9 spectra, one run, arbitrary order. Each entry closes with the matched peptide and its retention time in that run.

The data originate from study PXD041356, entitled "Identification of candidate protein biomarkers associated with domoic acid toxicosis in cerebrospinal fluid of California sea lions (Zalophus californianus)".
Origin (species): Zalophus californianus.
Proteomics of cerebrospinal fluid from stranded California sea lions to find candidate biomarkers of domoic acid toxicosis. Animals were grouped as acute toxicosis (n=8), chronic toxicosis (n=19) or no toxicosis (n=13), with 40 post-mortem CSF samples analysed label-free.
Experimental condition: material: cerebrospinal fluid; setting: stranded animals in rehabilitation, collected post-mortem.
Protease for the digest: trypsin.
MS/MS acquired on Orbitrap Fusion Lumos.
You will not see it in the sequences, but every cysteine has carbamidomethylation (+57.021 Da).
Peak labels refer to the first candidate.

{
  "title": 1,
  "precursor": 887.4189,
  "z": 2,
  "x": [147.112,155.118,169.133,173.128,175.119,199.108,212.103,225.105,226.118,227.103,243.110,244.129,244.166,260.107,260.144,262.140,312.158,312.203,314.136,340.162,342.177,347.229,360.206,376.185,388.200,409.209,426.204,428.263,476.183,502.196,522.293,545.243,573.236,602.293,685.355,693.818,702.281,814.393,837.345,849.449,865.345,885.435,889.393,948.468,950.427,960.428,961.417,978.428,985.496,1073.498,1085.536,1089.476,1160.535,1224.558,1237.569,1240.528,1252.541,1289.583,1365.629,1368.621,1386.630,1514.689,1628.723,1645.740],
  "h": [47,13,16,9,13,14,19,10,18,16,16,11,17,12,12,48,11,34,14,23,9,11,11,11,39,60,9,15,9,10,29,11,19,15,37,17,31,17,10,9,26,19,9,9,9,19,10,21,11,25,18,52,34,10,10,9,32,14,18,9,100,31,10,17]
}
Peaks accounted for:
m/z 147.11: y1
m/z 199.11: int PE-28
m/z 226.12: int GAP
m/z 227.10: int PE
m/z 244.13: y2-18
m/z 260.11: int MGA
m/z 260.14: b2
m/z 262.14: y2
m/z 314.14: int PES
m/z 360.21: a4
m/z 376.19: int LFD
m/z 388.20: b4
m/z 409.21: y3
m/z 502.20: int PESGM
m/z 522.29: y4
m/z 545.24: b11^2
m/z 573.24: int PESGMA
m/z 685.36: y5
m/z 693.82: y12^2
m/z 814.39: y6
m/z 885.44: y7
m/z 889.39: b9
m/z 960.43: b10
m/z 1073.50: y9
m/z 1089.48: b11
m/z 1160.54: y10
m/z 1252.54: b12
m/z 1289.58: y11
m/z 1365.63: b13
m/z 1368.62: y12-18
m/z 1386.63: y12
m/z 1514.69: y14
m/z 1628.72: y15-17
m/z 1645.74: y15
Assignment: KMGAPESGMAEYLFDK
Match confidence: 99%
RT: 57.4 min

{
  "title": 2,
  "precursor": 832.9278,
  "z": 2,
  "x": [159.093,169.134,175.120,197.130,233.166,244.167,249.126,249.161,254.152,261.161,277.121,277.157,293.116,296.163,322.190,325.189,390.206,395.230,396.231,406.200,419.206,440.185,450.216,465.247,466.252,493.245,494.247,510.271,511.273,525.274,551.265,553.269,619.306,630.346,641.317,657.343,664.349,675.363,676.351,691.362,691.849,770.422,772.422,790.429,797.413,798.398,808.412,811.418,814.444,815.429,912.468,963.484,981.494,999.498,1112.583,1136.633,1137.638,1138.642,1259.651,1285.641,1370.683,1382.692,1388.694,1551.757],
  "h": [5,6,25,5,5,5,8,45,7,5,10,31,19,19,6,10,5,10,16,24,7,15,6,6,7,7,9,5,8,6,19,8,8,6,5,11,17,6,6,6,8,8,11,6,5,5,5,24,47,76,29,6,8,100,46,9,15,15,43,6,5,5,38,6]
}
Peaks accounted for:
m/z 175.12: y1
m/z 233.17: int FL-28
m/z 249.13: int TF
m/z 249.16: a2
m/z 261.16: int FL
m/z 277.12: int EF
m/z 277.16: b2
m/z 293.12: int YE
m/z 390.21: int EFL
m/z 406.20: b3
m/z 440.19: int YEF
m/z 450.22: y4
m/z 525.27: a4
m/z 551.27: y5
m/z 553.27: b4
m/z 664.35: y6
m/z 811.42: y7
m/z 912.47: y8
m/z 981.49: y9-18
m/z 999.50: y9
m/z 1112.58: y10
m/z 1259.65: y11
m/z 1370.68: y12-18
m/z 1388.69: y12
m/z 1551.76: y13
Assignment: IYEFLSTFITSGMR
Match confidence: 99%
RT: 75.1 min

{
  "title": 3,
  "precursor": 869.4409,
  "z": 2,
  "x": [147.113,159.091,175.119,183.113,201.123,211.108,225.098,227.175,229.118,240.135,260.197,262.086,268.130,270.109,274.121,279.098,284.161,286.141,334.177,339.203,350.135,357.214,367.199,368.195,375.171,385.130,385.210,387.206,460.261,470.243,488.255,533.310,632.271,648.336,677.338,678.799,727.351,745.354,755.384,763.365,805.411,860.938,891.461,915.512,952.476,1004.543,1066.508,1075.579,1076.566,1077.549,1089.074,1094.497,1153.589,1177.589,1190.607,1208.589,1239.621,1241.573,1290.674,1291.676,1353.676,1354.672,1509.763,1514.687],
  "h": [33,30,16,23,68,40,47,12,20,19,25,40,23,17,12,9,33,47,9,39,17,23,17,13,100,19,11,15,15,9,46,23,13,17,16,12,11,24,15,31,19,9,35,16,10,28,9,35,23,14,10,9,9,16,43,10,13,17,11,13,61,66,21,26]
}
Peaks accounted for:
m/z 147.11: y1
m/z 159.09: immonium W
m/z 201.12: a2
m/z 211.11: b2-18
m/z 229.12: b2
m/z 260.20: y2
m/z 268.13: b3-18
m/z 274.12: int SW
m/z 279.10: int YD
m/z 286.14: b3
m/z 350.14: int YDA
m/z 357.21: a4
m/z 367.20: b4-18
m/z 385.21: b4
m/z 387.21: int SWL
m/z 533.31: y4
m/z 648.34: y5
m/z 677.34: y11^2
m/z 745.35: y6-18
m/z 755.38: y13^2
m/z 763.37: y6
m/z 891.46: y7
m/z 1004.54: y8
m/z 1075.58: y9
m/z 1190.61: y10
m/z 1353.68: y11
m/z 1354.67: y11 isotope
m/z 1509.76: y13
Assignment: EVGVYDALKDDSWLK
Match confidence: 99%
RT: 65.4 min

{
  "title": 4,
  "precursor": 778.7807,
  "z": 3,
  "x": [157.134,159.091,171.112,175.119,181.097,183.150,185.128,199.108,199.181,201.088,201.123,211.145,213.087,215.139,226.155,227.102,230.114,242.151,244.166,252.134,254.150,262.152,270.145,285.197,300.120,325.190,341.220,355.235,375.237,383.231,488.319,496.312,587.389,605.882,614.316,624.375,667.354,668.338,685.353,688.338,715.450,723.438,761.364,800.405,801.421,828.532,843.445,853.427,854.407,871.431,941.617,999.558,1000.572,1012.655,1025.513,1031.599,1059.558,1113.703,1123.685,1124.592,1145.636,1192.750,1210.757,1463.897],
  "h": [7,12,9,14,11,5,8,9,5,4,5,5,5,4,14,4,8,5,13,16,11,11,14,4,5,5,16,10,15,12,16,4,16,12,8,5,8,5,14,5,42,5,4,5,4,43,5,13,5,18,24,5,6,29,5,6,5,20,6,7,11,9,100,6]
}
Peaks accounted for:
m/z 157.13: a2
m/z 159.09: immonium W
m/z 171.11: int PT-28
m/z 175.12: y1
m/z 181.10: int PT-18
m/z 185.13: b2
m/z 199.11: int PT
m/z 201.09: int AE
m/z 201.12: int LS
m/z 215.14: int LT
m/z 230.11: int TQ
m/z 242.15: int LQ
m/z 252.13: int PTA-18
m/z 254.15: int PGV
m/z 262.15: y2
m/z 270.15: int PTA
m/z 341.22: int LQV
m/z 355.24: int LLQ
m/z 375.24: y3
m/z 383.23: int PTAL
m/z 488.32: y4
m/z 496.31: int PTALL
m/z 587.39: y5
m/z 605.88: y11^2
m/z 614.32: b6
m/z 624.38: int PTALLQ
m/z 685.35: b7
m/z 715.45: y6
m/z 828.53: y7
m/z 853.43: b8-18
m/z 854.41: b8-17
m/z 871.43: b8
m/z 941.62: y8
m/z 1012.66: y9
m/z 1025.51: b10
m/z 1113.70: y10
m/z 1192.75: y11-18
m/z 1210.76: y11
m/z 1463.90: y14
Assignment: ALTQAEAWPGVPTALLQVLLSR
Match confidence: 99%
RT: 77.9 min

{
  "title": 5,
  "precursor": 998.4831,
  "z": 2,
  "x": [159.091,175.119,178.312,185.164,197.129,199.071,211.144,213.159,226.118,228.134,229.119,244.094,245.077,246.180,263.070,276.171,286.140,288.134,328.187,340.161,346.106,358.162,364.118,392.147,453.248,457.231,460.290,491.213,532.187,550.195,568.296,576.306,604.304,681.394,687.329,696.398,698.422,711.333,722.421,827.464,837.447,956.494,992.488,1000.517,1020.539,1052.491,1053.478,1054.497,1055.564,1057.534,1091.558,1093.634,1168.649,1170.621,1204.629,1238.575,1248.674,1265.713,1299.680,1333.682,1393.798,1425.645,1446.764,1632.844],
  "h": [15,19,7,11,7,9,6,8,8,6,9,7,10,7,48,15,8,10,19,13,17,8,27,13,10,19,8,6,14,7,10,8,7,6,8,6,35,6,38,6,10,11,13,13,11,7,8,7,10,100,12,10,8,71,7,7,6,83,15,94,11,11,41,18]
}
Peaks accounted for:
m/z 159.09: immonium W
m/z 175.12: y1
m/z 199.07: b2-64
m/z 263.07: b2
m/z 288.13: int TW
m/z 346.11: b3-18
m/z 364.12: b3
m/z 460.29: y4
m/z 532.19: b4-18
m/z 550.20: b4
m/z 722.42: y6
m/z 837.45: y7
m/z 1000.52: y8
m/z 1057.53: y9
m/z 1170.62: y10
m/z 1333.68: y11
m/z 1446.76: y12
m/z 1632.84: y13
Assignment: M[+15.9949]DTWLYLGYDYVTALR
Match confidence: 99%
Probably mixed in: VLDEFKPLVEEPQNLVK [z=2] - b2 213.16, y2 246.18, b3 328.19, b4 457.23, y6 698.42, y7 827.46, y11 1265.71, b11 1299.68, y12 1393.80
RT: 76.2 min

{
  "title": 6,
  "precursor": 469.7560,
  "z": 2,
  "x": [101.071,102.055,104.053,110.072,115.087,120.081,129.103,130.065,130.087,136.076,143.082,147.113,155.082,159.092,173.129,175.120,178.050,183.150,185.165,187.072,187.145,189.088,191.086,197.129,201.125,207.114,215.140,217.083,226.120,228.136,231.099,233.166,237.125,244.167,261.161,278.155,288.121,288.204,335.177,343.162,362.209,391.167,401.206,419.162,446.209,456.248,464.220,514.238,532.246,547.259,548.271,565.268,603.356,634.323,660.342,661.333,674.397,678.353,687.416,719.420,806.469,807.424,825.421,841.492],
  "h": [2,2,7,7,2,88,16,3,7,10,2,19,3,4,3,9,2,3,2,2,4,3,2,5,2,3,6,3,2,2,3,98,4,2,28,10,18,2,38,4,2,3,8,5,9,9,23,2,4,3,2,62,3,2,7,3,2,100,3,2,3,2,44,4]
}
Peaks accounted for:
m/z 102.06: immonium E
m/z 104.05: immonium M
m/z 120.08: immonium F
m/z 129.10: y1-18
m/z 130.09: y1-17
m/z 147.11: y1
m/z 187.07: int EG
m/z 187.15: int IT-28
m/z 197.13: int IT-18
m/z 215.14: int IT
m/z 231.10: int TE
m/z 233.17: a2
m/z 261.16: b2
m/z 278.16: y2
m/z 288.12: int TEG
m/z 335.18: y3
m/z 362.21: int FIT
m/z 401.21: int ITEG
m/z 419.16: int TEGM
m/z 446.21: y4-18
m/z 464.22: y4
m/z 547.26: y5-18
m/z 565.27: y5
m/z 660.34: y6-18
m/z 678.35: y6
m/z 825.42: y7
Assignment: LFITEGMK
Match confidence: 99%
RT: 49.6 min

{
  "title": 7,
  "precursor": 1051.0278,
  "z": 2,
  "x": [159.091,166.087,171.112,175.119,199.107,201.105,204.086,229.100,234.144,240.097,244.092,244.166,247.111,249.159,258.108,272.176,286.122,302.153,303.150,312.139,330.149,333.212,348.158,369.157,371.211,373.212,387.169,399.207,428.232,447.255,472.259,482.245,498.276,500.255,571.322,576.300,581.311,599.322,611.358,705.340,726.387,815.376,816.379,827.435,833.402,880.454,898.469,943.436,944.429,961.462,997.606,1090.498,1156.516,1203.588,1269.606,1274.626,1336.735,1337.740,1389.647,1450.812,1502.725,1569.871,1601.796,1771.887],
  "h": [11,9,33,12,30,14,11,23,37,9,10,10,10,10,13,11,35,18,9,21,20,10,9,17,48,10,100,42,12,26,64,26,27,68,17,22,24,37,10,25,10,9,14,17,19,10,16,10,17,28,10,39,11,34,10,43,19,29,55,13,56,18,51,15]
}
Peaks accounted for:
m/z 171.11: a2
m/z 199.11: b2
m/z 201.11: int PM-28
m/z 229.10: int PM
m/z 234.14: y2
m/z 240.10: int EQ-18
m/z 244.09: int EN
m/z 258.11: int EQ
m/z 286.12: int PMG
m/z 302.15: a3
m/z 312.14: b3-18
m/z 330.15: b3
m/z 333.21: y3
m/z 369.16: b4-18
m/z 387.17: b4
m/z 399.21: int PMGI
m/z 447.26: y4
m/z 472.26: a5
m/z 482.25: b5-18
m/z 498.28: int PMGIV
m/z 500.26: b5
m/z 571.32: a6
m/z 576.30: y5
m/z 581.31: b6-18
m/z 599.32: b6
m/z 611.36: int PMGIVL
m/z 705.34: y6
m/z 815.38: y7-18
m/z 816.38: y7-17
m/z 827.44: b8
m/z 833.40: y7
m/z 880.45: b9-18
m/z 898.47: b9
m/z 943.44: y8-18
m/z 944.43: y8-17
m/z 961.46: y8
m/z 1090.50: y9
m/z 1203.59: y10
m/z 1274.63: y11
m/z 1389.65: y12
m/z 1502.73: y13
m/z 1601.80: y14
m/z 1771.89: y16
Assignment: TPMGIVLDALEQQEENVSK
Match confidence: 99%
RT: 74.2 min

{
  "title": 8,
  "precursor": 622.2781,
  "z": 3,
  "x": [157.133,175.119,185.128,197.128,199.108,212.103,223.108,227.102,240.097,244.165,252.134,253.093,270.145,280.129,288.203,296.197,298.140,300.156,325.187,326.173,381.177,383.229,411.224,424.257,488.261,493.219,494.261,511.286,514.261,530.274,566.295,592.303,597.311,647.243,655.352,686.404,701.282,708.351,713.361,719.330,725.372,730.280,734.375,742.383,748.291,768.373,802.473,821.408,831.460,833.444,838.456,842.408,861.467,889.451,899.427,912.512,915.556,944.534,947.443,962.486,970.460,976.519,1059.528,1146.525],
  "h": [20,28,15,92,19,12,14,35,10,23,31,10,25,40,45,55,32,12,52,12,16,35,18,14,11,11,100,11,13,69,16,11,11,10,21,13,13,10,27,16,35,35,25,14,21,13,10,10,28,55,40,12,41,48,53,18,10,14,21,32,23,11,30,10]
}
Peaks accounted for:
m/z 175.12: y1
m/z 253.09: b2
m/z 288.20: y2
m/z 566.30: y4
m/z 647.24: b6
m/z 713.36: y5
m/z 730.28: b7-18
m/z 748.29: b7
m/z 842.41: y6
m/z 899.43: y7
m/z 970.46: y8
Assignment: HDSSYGTFAGEFYDLR
Match confidence: 99%
Probably mixed in: LAPEVMEDLVK [z=2] - b2 185.13, b4 411.22, y6 734.38, y7 833.44, y8 962.49
RT: 61.8 min

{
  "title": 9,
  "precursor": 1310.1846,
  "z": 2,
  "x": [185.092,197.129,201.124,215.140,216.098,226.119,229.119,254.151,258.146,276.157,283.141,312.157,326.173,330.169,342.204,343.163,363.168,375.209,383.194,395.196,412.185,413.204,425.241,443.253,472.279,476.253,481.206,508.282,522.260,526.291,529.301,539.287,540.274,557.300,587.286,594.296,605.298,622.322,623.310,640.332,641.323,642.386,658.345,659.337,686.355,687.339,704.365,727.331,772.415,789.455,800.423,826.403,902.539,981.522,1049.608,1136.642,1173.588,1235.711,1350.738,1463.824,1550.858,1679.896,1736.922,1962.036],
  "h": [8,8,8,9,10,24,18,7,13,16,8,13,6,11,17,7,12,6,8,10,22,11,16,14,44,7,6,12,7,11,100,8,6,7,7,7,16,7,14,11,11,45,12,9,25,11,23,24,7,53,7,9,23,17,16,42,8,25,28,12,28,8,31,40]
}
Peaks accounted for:
m/z 197.13: int PV
m/z 201.12: a2
m/z 215.14: int LT
m/z 216.10: int TN
m/z 226.12: int PQ
m/z 229.12: b2
m/z 254.15: int GPV
m/z 258.15: y2-18
m/z 276.16: y2
m/z 283.14: int PQG
m/z 312.16: int DLT-18
m/z 326.17: int PVE
m/z 330.17: int DLT
m/z 342.20: b3
m/z 383.19: int GPVE
m/z 412.19: int PQGE
m/z 425.24: b4-18
m/z 443.25: b4
m/z 472.28: y4
m/z 526.29: b5-18
m/z 529.30: y5
m/z 640.33: b6-18
m/z 641.32: b6-17
m/z 642.39: y6
m/z 658.35: b6
m/z 789.46: y7
m/z 902.54: y8
m/z 981.52: y18^2
m/z 1049.61: y9
m/z 1136.64: y10
m/z 1235.71: y11
m/z 1350.74: y12
m/z 1463.82: y13
m/z 1550.86: y14
m/z 1679.90: y15
m/z 1736.92: y16
m/z 1962.04: y18
Assignment: LDLTTNPQGESLDVSFLFLGPVEK
Match confidence: 98%
RT: 77.3 min